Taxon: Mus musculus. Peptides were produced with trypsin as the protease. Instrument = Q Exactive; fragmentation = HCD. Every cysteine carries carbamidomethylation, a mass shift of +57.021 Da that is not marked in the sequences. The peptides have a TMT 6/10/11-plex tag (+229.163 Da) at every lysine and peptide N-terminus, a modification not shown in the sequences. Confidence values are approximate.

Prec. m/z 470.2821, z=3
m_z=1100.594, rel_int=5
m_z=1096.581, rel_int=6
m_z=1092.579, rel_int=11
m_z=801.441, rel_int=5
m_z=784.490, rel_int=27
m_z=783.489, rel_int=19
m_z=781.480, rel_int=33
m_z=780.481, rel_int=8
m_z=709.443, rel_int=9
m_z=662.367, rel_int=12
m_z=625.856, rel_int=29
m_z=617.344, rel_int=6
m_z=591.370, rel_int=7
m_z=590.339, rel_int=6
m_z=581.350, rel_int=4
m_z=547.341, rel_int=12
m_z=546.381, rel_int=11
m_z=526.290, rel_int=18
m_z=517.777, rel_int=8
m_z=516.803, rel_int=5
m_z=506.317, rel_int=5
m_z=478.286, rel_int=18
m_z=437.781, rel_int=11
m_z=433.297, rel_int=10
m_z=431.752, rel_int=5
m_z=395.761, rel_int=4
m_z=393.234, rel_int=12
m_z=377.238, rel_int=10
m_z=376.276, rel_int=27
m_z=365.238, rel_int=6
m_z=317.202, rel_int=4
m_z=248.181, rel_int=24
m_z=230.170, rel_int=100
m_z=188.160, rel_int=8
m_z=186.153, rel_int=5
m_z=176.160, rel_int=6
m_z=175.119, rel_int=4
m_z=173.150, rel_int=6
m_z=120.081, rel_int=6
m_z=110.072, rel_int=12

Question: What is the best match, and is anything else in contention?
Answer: FTLRDGNK (99%)

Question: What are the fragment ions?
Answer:
- 376.276: y(1)
- 547.341: y(3)
- 662.367: y(4)
- 516.803: y(7)^2
- 377.238: b(1)
- 478.286: b(2)
- 591.370: b(3)
- 431.752: b(5)^2
- 801.441: y(5)-17
- 365.238: b(4)-18^2
- 120.081: imm(F)
- 230.170: intact tag

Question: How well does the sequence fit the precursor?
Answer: A theoretical m/z of 470.2819 puts the error at +0.3 ppm.

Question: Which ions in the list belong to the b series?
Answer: b1, b2, b3 and b5.

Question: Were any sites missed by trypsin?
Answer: Missed cleavages: 1; C-terminal to R4.